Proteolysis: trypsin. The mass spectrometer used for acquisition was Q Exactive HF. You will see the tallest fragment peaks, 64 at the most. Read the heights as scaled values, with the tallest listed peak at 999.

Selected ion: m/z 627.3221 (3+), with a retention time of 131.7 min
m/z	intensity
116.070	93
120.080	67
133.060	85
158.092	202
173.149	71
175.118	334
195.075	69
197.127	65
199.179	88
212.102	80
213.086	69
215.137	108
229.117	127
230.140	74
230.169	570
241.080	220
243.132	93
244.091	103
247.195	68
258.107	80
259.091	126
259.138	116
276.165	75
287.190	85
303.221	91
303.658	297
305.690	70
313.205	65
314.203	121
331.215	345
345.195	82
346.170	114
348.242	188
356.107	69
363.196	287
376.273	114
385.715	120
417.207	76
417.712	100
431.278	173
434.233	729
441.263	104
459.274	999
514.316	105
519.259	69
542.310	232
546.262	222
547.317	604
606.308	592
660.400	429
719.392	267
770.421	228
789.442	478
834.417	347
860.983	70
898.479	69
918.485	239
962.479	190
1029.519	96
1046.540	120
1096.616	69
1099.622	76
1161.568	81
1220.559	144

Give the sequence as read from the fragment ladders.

The precursor sits at m/z 627.3221 with charge 3+, so the neutral mass is 1878.944 Da.

y series, C-terminal end first, starting from the mass of water plus a proton (19.018):
y1 175.118: +156.100 = R
y2 276.165: +101.047 = T
y3 363.196: +87.031 = S
y4 434.233: +71.037 = A
y5 547.317: +113.084 = L/I
y6 660.400: +113.083 = L/I
y7 789.442: +129.042 = E
y8 918.485: +129.043 = E
y9 1046.540: +128.055 = Q
y10 1161.568: +115.028 = D
Between the last y ion and the whole peptide (MH+): 718.38 = an unassigned stretch

We read the b series from the N-terminus, starting from a proton (1.007):
b1 331.215: +330.208 = T with the terminal +229.16
b2 459.274: +128.059 = Q
b3 606.308: +147.034 = M(+15.99)
b4 719.392: +113.084 = L/I
b5 834.417: +115.025 = D
b6 962.479: +128.062 = Q
b8 1220.559: +258.080 = possibly E + E

Peptide: [+229.1629]-TQM[+15.9949]LDQEELLASTR | calculated mass: 1878.956 Da. Caveat: nothing in these steps tells L from I.

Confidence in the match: secure
Peak assignments: 158.092 y1-NH3 | 175.118 y1 | 215.137 int. EL-CO | 229.117 int. LD | 230.169 whole tag | 241.080 int. EE-H2O | 243.132 int. EL | 244.091 int. DQ | 258.107 int. QE | 259.091 int. EE | 259.138 y2-NH3 | 276.165 y2 | 303.221 a1 | 331.215 b1 | 346.170 y3-NH3 | 363.196 y3 | 417.207 y4-NH3 | 431.278 a2 | 434.233 y4 | 441.263 b2-H2O | 459.274 b2 | 542.310 b3-CH4SO | 547.317 y5 | 606.308 b3 | 660.400 y6 | 719.392 b4 | 770.421 b5-CH4SO | 789.442 y7 | 834.417 b5 | 898.479 b6-CH4SO | 918.485 y8 | 962.479 b6 | 1029.519 y9-NH3 | 1046.540 y9 | 1161.568 y10 | 1220.559 b8